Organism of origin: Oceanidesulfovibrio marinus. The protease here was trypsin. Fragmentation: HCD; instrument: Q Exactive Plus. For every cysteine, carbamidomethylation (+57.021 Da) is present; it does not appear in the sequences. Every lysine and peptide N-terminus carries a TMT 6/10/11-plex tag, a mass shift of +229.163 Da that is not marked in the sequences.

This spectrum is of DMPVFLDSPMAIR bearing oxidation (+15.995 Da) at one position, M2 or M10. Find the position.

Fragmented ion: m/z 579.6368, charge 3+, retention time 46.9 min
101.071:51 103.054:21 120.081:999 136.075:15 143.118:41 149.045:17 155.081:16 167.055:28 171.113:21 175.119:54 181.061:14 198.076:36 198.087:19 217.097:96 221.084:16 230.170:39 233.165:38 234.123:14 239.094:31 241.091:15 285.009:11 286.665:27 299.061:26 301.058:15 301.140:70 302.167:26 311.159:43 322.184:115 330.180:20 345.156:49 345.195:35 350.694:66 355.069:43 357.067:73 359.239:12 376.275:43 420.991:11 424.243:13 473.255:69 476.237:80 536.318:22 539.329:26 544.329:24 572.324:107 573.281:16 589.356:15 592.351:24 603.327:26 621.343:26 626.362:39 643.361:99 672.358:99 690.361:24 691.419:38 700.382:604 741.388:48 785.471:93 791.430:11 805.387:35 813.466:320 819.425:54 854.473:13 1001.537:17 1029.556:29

Putting the modification on M10 matches b2 at 476.237, b4 at 672.358 and b5 at 819.425; putting it on M2 does not. The modification is located at M10, i.e. DMPVFLDSPM[Oxidation]AIR.

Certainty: 0.99
Labelled peaks: 175.119 (y1), 359.239 (y3), 603.327 (y5), 302.167 (y5++), 690.361 (y6), 805.387 (y7), 345.195 (b1), 476.237 (b2), 672.358 (b4), 819.425 (b5), 539.329 (y5-CH4SO), 626.362 (y6-CH4SO), 741.388 (y7-CH4SO), 854.473 (y8-CH4SO), 1001.537 (y9-CH4SO), 791.430 (a5), 120.081 (imm. F), 230.170 (cleaved tag)